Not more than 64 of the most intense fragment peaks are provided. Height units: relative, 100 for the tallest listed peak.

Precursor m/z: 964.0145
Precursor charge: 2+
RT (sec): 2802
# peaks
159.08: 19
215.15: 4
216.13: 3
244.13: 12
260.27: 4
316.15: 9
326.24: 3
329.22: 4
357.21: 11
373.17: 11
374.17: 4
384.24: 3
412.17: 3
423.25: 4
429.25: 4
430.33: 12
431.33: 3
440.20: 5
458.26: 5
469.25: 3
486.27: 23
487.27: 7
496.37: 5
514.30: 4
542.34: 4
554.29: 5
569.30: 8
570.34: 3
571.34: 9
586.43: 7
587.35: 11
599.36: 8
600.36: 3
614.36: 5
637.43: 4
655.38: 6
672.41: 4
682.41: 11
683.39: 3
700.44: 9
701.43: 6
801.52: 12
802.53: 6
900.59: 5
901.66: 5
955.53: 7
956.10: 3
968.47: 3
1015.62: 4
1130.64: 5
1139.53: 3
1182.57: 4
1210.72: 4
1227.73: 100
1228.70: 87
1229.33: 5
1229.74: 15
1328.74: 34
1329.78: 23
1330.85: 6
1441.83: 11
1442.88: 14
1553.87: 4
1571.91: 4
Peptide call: LGWELTPDDVSQGVGLLK
Confidence: 99%
Chemical formula: C87H139N21O28 | Share of listed intensity explained: 74% | Cleavages seen: 12 of 17 | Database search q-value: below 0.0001 | Protein's organism: Nitrosopumilus maritimus
What each peak is: 159.08 -> Imm-W, 260.27 -> y2, 329.22 -> a3, 357.21 -> b3, 373.17 -> y3, 374.17 -> y3 isotope, 430.33 -> y4, 431.33 -> y4 isotope, 458.26 -> a4, 469.25 -> b4-17, 486.27 -> b4, 487.27 -> b4 isotope, 569.30 -> y6-17, 570.34 -> y6-17 isotope, 571.34 -> a5, 586.43 -> y6, 599.36 -> b5, 600.36 -> b5 isotope, 614.36 -> y12(2+), 672.41 -> a6, 682.41 -> b6-18, 700.44 -> b6, 801.52 -> y8, 802.53 -> y8 isotope, 900.59 -> y9, 1015.62 -> y10, 1130.64 -> y11, 1210.72 -> y12-17, 1227.73 -> y12, 1228.70 -> y12 isotope, 1328.74 -> y13, 1329.78 -> y13 isotope, 1441.83 -> y14, 1553.87 -> y15-17

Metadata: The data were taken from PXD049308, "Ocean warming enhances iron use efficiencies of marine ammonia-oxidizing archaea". The specimen is from Nitrosopumilus maritimus SCM1. Sample conditions: strain: SCM1; material: whole cells; medium: trace metal clean medium with 1 mM ammonia. Peptides were produced with trypsin as the protease. Spectrometer: Orbitrap Fusion. The fragment scans are low resolution (about ±0.5 m/z).